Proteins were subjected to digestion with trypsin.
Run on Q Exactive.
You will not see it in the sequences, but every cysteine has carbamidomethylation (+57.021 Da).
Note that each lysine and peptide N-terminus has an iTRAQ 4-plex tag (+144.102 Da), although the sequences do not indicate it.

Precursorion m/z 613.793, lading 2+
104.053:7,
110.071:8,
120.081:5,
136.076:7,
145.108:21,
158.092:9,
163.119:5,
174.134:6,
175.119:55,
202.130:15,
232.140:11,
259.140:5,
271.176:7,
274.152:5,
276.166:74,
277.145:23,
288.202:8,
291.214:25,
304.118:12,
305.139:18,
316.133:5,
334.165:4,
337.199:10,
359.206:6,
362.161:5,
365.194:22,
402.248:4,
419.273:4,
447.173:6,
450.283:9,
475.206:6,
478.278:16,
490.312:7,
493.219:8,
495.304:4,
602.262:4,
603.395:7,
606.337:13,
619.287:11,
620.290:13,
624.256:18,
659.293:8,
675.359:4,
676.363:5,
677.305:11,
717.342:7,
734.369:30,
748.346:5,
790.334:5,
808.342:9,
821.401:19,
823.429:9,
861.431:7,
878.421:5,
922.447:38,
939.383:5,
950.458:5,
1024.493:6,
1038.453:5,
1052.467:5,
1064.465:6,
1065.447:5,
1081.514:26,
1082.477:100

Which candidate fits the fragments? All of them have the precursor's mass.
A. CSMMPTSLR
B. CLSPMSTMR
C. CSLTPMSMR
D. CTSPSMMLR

D; CTSPSMMLR. b and y ion matches: 6 for A, 4 for B, 4 for C and 11 for D.

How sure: 0.99
Peak labels: 104.053 = immonium M, 145.108 = cleaved tag, 158.092 = y1-NH3, 175.119 = y1, 271.176 = y2-NH3, 277.145 = a1, 288.202 = y2, 305.139 = b1, 316.133 = int. PSM, 447.173 = int. PSMM, 475.206 = b3-H2O, 493.219 = b3, 620.290 = y5-NH3, 659.293 = b5-H2O, 677.305 = b5, 717.342 = y6-NH3, 734.369 = y6, 790.334 = b6-H2O, 808.342 = b6, 821.401 = y7, 922.447 = y8, 939.383 = b7, 1052.467 = b8